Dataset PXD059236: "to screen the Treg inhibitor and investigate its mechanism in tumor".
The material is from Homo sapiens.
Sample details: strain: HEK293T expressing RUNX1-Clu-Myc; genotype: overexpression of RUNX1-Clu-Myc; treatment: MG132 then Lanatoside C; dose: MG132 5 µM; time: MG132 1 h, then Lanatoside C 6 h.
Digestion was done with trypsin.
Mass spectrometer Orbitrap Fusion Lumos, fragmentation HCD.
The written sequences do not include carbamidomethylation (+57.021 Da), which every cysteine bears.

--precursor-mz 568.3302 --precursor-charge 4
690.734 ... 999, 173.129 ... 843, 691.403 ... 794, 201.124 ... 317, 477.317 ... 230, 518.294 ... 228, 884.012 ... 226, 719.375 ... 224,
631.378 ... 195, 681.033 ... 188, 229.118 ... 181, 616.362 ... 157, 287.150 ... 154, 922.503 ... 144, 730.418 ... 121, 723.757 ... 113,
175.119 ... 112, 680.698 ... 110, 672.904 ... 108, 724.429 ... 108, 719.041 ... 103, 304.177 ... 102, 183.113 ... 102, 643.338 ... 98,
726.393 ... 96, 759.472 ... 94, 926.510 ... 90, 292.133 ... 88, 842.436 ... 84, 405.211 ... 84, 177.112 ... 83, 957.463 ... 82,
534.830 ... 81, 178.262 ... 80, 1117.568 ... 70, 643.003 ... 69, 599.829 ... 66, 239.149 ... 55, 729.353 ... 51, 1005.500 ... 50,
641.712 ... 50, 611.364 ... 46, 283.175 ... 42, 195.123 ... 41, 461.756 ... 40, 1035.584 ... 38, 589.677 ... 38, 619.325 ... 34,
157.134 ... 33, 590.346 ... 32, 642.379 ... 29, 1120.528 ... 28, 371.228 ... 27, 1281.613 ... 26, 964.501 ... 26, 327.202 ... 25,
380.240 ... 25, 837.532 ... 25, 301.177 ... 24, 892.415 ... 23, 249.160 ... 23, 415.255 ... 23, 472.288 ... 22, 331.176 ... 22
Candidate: TVFRPPLDIYDVLIRLSPR
Posterior probability: 99%
Next best: none close
Chemical formula: C106H172N28O27; Precursor error: -1.3 ppm; Explained intensity: 50%; Backbone bonds with an ion: 12 of 18; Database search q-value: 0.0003; Organism: Homo sapiens
Annotated peaks: 175.119 = y1 | 472.288 = y4 | 477.317 = y8(2+) | 534.830 = y9(2+) | 616.362 = y10(2+) | 672.904 = y11(2+) | 730.418 = y12(2+) | 884.012 = y15(2+) | 589.677 = y15(3+) | 641.712 = y16(3+) | 690.734 = y17(3+) | 723.757 = y18(3+) | 201.124 = b2 | 301.177 = b5(2+) | 926.510 = b8 | 611.364 = y5-NH3 | 837.532 = y7-NH3 | 183.113 = b2-H2O | 173.129 = a2 | 229.118 = internal-LD | 304.177 = internal-FR